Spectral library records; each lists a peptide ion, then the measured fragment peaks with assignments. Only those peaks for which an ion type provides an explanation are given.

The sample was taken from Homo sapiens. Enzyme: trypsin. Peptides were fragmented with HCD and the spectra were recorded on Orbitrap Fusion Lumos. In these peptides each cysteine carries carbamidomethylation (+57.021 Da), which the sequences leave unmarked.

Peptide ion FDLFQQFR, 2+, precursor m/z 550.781
86.0972  59.7 imm L/I
120.0821  100.0 imm F
175.1207  13.6 y1
263.1060  38.3 b2
450.2450  15.5 y3
578.3076  31.1 y4
725.3831  66.3 y5
838.4689  22.7 y6
953.5012  32.4 y7
ID confidence: 99%

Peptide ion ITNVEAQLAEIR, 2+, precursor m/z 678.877
175.1186  20.5 y1
186.1233  22.7 int. NV-CO
187.1437  24.2 a2
197.1278  17.5 b2-H2O
214.1177  15.5 int. NV
215.1388  17.9 b2
216.0970  16.4 int. TN
288.2034  20.2 y2
311.1720  23.0 b3-H2O
315.1674  13.6 int. TNV
329.1809  23.1 b3
343.1613  11.8 int. NVE
411.2241  12.5 b4-NH3
488.2810  11.8 y4
601.3665  20.2 y5
729.4239  20.2 y6
800.4616  66.0 y7
929.5018  100.0 y8
1028.5710  24.0 y9
1029.5753  25.4 y9 iso1
1142.6111  29.6 y10
ID confidence: 99%

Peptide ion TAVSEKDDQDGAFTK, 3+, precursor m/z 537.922
101.0703  17.7 imm Q
120.0802  19.1 imm F
129.1017  60.2 y1-H2O
130.0856  15.5 y1-NH3
143.1174  13.1 int. AV-CO
145.0966  100.0 a2
147.1122  18.6 y1
171.1110  7.6 int. AV
173.0916  64.7 b2
230.1503  9.6 y2-H2O
248.1606  29.0 y2
395.2318  12.6 y3
460.2024  8.9 int. SEKD
523.2873  17.2 y5
554.2498  6.5 y10-NH3^2
562.7667  17.9 y10^2
638.3130  17.5 y6
662.2891  12.5 y12-NH3^2
670.8040  42.7 y12^2
720.3378  28.1 y13^2
749.3534  8.0 y7-NH3
755.8546  9.7 y14^2
881.4078  14.0 y8
996.4298  41.4 y9
1124.5182  10.7 y10
ID confidence: 99%

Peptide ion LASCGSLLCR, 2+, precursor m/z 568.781
86.0963  70.0 imm L/I
133.0430  11.4 imm C(cam)
157.1337  46.6 a2
175.1191  15.0 y1
185.1285  37.3 b2
201.1230  7.3 int. SL
220.0753  8.3 int. SC-CO
248.0705  13.0 int. SC
272.1606  5.0 b3
305.0931  5.8 int. SCG
318.1249  7.4 y2-NH3
335.1492  13.1 y2
424.1996  5.2 y7-H2O^2
433.2037  6.8 y7^2
448.2355  23.5 y3
561.3195  18.4 y4
648.3500  21.2 y5
705.3713  100.0 y6
865.4019  35.2 y7
934.4196  6.3 y8-H2O
935.4031  5.8 y8-NH3
952.4335  99.8 y8
1023.4705  28.9 y9
ID confidence: 99%